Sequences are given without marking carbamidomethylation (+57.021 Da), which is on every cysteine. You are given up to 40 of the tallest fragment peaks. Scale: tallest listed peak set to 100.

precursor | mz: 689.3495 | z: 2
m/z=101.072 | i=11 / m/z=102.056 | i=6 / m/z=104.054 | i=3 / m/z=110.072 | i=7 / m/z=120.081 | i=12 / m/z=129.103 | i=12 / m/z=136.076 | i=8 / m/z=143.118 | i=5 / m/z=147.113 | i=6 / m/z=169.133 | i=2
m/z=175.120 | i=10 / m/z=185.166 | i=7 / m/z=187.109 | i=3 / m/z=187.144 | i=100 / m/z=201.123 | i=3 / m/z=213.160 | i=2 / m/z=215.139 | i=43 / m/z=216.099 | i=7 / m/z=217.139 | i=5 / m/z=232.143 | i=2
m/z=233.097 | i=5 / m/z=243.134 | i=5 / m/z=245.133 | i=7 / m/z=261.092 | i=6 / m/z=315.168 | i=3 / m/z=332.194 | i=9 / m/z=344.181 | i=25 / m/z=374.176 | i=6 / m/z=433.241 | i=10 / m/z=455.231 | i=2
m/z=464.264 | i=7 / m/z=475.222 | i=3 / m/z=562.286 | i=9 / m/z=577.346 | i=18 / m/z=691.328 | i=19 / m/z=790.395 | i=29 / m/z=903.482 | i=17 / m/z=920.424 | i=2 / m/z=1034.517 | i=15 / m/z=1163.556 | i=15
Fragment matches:
147.11: y(1) +K
332.19: y(3) +NA
433.24: y(4) +T
562.29: y(5) +E
691.33: y(6) +E
790.40: y(7) +V
903.48: y(8) +L
1034.52: y(9) +M
1163.56: y(10) +E
215.14: b(2) +TL
344.18: b(3) +E
475.22: b(4) +M
129.10: y(1)-H2O
201.12: y(2)-NH3
315.17: y(3)-NH3
187.14: a(2)
185.17: LV-CO internal
213.16: LV internal
216.10: TN internal
217.14: ML-CO internal
233.10: EM-CO internal
243.13: LE internal
245.13: ML internal
261.09: EM internal
374.18: LEM internal
102.06: E immonium
104.05: M immonium
Interpretation: TLEMLVEETNAK, probability 0.99
Theoretical neutral mass: 1376.6857 Da | Mass error: -0.9 ppm | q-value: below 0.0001 | From protein: Amino acid/amide ABC transporter substrate-binding protein, HAAT family (Pden_4797, A1BBG4) | Position in protein: 48-59 | Organism: Paracoccus denitrificans | Precursor neutral mass: 1376.684 Da | Residues the ladder does not order: T1-L2, N10-A11

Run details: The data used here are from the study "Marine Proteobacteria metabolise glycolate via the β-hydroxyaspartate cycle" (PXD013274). Sampled organism(s): Paracoccus denitrificans PD1222. Experimental condition: strain: PD1222; material: cells; time: mid-exponential phase; extract: SDS lysate, tryptic peptides (SP3). Digest: trypsin. MS/MS acquired on Q Exactive.